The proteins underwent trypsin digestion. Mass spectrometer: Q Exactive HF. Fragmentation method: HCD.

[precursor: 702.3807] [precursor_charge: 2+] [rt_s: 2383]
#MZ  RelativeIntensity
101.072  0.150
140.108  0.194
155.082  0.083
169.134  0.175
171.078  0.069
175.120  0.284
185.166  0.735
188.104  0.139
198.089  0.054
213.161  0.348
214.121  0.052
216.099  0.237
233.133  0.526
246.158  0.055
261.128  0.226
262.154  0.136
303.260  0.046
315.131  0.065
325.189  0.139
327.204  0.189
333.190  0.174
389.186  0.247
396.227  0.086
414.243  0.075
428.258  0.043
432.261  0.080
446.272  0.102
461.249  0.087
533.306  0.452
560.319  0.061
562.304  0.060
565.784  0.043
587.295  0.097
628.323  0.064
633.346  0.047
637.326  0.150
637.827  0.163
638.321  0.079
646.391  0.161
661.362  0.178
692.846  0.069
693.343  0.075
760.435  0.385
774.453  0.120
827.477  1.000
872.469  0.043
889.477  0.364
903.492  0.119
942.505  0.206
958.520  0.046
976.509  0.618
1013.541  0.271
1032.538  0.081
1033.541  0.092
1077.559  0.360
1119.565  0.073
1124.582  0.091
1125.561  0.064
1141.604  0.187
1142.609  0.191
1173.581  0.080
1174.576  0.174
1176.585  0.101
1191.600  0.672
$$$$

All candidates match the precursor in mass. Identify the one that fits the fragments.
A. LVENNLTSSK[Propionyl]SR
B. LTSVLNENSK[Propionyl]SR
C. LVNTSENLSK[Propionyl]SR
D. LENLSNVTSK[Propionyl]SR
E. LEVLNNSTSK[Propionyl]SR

Candidate C.

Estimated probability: 90%
Interpreted peaks:
- y1, 175.120
- a2, 185.166
- internal NT-CO, 188.104
- internal NT-H2O, 198.089
- b2, 213.161
- internal VN, 214.121
- internal NT, 216.099
- y2, 262.154
- b3, 327.204
- y3, 446.272
- y4, 533.306
- y10-H2O 2+, 587.295
- y11-NH3 2+, 637.326
- y11-NH3 2+ isotope, 637.827
- y5, 646.391
- y6, 760.435
- y7, 889.477
- y8, 976.509
- y9, 1077.559
- b10, 1142.609
- y10-H2O, 1173.581
- y10-NH3, 1174.576
- y10, 1191.600